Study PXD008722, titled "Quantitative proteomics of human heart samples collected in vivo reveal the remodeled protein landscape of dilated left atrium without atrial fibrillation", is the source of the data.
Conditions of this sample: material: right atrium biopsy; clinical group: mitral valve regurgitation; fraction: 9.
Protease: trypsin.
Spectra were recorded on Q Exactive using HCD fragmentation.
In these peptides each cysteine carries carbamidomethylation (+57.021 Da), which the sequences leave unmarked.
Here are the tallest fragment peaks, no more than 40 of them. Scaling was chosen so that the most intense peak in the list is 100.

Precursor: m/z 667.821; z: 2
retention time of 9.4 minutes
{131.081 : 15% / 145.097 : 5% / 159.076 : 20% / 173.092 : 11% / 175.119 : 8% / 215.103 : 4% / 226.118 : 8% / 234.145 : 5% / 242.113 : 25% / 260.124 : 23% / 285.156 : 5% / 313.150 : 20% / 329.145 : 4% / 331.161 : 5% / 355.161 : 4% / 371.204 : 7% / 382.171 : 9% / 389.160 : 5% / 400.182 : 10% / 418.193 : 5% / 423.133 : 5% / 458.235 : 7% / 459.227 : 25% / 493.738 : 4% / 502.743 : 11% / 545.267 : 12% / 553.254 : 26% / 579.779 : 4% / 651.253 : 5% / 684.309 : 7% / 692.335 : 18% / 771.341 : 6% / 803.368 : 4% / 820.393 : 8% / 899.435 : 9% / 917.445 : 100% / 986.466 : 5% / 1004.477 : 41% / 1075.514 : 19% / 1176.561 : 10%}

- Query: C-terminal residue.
  The residue is lysine (K).

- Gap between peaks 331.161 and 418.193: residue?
  It works out to 87.032, which fits serine (S) (residue mass 87.032).

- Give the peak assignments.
  234.145	y2
371.204	y3
458.235	y4
545.267	y5
692.335	y6
820.393	y7
917.445	y8
459.227	y8++
1004.477	y9
502.743	y9++
1075.514	y10
1176.561	y11
159.076	b2
260.124	b3
331.161	b4
418.193	b5
803.368	y7-NH3
899.435	y8-H2O
986.466	y9-H2O
493.738	y9-H2O++
579.779	y11-H2O++
242.113	b3-H2O
313.150	b4-H2O
400.182	b5-H2O
131.081	a2
145.097	internal-AT-CO
173.092	internal-AT
226.118	internal-PQ
684.309	internal-PQFSSH

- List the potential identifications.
  SATASPQFSSHSK (secure)

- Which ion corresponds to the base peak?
  The m/z 917.445 peak is y8, meaning the last 8 residues (PQFSSHSK), charge 1+.

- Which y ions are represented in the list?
  y2, y3, y4, y5, y6, y7, y8, y9, y10 and y11.

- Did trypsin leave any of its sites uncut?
  No missed sites.